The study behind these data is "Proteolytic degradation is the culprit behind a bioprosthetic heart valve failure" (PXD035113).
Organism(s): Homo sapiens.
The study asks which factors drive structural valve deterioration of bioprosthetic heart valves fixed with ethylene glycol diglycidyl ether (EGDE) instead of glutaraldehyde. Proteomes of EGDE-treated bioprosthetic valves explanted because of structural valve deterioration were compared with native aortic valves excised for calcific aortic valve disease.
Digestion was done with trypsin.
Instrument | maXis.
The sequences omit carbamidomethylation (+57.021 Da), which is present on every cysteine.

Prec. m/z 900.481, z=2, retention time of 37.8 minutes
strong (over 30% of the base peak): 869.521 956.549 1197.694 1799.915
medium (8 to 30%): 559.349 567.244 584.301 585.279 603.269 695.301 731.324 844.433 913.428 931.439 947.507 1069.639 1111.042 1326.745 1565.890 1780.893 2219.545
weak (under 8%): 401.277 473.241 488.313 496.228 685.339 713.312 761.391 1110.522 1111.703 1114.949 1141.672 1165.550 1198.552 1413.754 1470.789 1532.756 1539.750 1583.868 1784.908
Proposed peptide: DTLGSEGALSPGGVASLLR, probability 0.99
Modified residues: none | Chemical formula: C76H130N22O28 | Monoisotopic mass: 1798.9425 Da | Explained intensity: 51% | Backbone bonds with an ion: 10 of 18 | Precursor neutral mass: 1798.947 Da | Residues whose order the peaks leave open: D1-T2, G7-A8, P11-V14, S16-R19
Fragment ions:
y9: 869.52
y10: 956.55
y13: 1197.69
b10: 931.44
b10-H2O: 913.43
y11: 1069.64
b8: 731.32
y5: 559.35
b6: 603.27
y14: 1326.75
y17-H2O: 1565.89
y4: 488.31
y17: 1583.87
b8-H2O: 713.31
y16: 1470.79
y15: 1413.75